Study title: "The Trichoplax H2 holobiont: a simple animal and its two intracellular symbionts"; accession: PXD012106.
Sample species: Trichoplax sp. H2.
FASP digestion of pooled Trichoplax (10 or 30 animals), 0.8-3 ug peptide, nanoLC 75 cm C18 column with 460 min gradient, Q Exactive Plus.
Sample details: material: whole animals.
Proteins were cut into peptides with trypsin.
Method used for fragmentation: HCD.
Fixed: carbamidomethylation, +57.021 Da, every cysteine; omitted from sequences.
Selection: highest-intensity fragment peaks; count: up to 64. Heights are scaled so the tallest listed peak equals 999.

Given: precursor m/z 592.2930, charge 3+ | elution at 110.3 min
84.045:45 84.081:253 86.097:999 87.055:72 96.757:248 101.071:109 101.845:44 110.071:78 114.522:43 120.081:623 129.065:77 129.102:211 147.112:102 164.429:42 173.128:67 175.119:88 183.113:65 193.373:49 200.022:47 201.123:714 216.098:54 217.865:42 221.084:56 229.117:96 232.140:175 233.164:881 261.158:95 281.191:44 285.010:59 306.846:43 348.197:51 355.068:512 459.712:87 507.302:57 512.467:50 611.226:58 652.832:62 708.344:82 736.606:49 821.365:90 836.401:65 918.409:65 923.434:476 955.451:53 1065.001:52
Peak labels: 147.112: y1 +K; 611.226: y5; 821.365: y7 +PL; 918.409: y8 +P; 459.712: y8²⁺; 201.123: b2 +IS; 129.102: y1-H2O; 183.113: b2-H2O; 173.128: a2; 84.081: immonium K-NH3; 86.097: immonium L/I
Plausible peptides:
1) ISCSKPLAPPLGSCCK [strong, 90%]
Error: -0.2 ppm | Residues whose order the peaks leave open: I1-S2, C3-A8, P10-L11, G12-C15